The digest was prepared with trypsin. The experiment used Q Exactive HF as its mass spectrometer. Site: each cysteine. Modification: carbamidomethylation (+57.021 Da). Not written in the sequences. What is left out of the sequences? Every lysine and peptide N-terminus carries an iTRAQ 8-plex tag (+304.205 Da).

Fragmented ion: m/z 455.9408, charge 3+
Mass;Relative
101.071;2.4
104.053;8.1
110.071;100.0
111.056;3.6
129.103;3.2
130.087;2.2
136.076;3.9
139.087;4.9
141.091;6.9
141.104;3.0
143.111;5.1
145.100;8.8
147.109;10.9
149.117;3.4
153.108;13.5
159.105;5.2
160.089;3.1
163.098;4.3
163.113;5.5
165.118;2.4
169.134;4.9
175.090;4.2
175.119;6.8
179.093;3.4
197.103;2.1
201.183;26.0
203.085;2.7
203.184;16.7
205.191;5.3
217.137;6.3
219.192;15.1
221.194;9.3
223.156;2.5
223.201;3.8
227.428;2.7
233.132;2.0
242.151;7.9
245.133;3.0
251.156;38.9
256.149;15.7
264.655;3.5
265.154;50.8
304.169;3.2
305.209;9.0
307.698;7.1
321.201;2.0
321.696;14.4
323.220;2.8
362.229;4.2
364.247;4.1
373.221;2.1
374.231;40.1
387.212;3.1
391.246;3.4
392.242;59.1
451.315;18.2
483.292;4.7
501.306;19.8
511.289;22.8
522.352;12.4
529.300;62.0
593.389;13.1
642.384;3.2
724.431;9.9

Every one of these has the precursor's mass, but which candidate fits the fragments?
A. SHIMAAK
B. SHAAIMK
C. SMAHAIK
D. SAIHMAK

Answer: A

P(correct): 0.99
Ion assignments: 451.315 = y1; 522.352 = y2; 593.389 = y3; 724.431 = y4; 392.242 = b1; 529.300 = b2; 265.154 = b2(2+); 642.384 = b3; 321.696 = b3(2+); 387.212 = b4(2+); 511.289 = b2-H2O; 256.149 = b2-H2O(2+); 364.247 = a1; 501.306 = a2; 175.090 = int. MA-CO; 203.085 = int. MA; 217.137 = int. IM-CO; 245.133 = int. IM; 104.053 = M immonium; 110.071 = H immonium; 305.209 = intact tag